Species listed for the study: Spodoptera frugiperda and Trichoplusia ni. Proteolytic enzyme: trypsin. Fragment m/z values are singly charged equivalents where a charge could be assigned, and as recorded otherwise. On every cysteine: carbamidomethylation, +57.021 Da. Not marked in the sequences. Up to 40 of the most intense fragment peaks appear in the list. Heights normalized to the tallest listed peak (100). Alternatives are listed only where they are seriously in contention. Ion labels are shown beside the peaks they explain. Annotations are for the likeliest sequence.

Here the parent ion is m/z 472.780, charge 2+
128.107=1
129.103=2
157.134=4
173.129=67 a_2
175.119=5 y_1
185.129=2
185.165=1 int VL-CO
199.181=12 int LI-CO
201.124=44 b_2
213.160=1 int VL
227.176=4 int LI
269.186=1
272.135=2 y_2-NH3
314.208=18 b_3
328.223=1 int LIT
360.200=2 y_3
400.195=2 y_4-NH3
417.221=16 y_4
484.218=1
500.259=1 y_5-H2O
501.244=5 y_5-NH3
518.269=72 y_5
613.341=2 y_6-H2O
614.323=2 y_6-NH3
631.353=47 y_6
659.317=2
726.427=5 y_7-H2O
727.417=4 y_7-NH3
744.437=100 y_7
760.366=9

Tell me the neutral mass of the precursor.
M = (m/z − 1.00728) × 2 = 943.545 Da.

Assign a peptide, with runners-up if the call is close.
TVLITGANR
Match confidence: secure

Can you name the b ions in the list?
b2 and b3.

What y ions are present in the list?
y1, y3, y4, y5, y6 and y7.